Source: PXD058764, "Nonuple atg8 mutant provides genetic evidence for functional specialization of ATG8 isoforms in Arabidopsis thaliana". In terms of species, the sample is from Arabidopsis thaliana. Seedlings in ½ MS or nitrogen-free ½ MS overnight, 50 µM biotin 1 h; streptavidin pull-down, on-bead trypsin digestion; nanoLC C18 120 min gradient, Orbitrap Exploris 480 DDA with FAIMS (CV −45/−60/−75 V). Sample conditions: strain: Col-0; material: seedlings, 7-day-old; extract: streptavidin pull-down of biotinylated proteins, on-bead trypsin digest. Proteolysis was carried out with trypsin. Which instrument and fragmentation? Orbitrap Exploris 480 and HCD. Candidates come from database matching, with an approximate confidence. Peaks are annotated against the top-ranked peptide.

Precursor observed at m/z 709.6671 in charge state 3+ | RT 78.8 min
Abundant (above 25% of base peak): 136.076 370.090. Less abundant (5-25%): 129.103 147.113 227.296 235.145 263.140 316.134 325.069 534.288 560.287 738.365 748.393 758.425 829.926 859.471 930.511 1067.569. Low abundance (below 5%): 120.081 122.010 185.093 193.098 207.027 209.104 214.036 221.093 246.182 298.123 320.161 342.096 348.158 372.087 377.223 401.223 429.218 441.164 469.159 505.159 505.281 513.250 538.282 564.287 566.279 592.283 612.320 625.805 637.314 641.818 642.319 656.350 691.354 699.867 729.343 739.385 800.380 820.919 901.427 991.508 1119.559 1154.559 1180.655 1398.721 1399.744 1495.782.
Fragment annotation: 122.01 = a1, 129.10 = y1-H2O, 136.08 = imm. Y, 147.11 = y1, 185.09 = internal-PS, 193.10 = internal-GY-CO, 207.03 = b2, 209.10 = internal-HA, 221.09 = internal-GY, 235.15 = internal-YV-CO, 246.18 = y2, 263.14 = internal-YV, 298.12 = internal-PSM-H2O, 316.13 = internal-PSM, 320.16 = internal-GYV, 342.10 = a3, 348.16 = internal-YPS, 370.09 = b3, 377.22 = y3, 429.22 = internal-PSMI, 441.16 = a4, 469.16 = b4, 505.28 = y4, 513.25 = internal-PGVQM, 534.29 = y10^2, 566.28 = internal-PSMIH, 612.32 = internal-PGVQMV, 637.31 = internal-PSMIHA, 656.35 = y12^2, 691.35 = y13-NH3^2, 699.87 = y13^2, 739.39 = y14-H2O^2, 748.39 = y14^2, 758.43 = y7, 820.92 = y15-H2O^2, 829.93 = y15^2, 859.47 = y8, 930.51 = y9, 1067.57 = y10, 1180.66 = y11, 1398.72 = y13, 1495.78 = y14
Interpretation: C(+45.99)GYVYPSMIHATPGVQMVK
Confidence: confident
Modifications: methylthio (MMTS) blocking on C1
Monoisotopic mass: 2125.9821 Da
Intensity explained: 82%
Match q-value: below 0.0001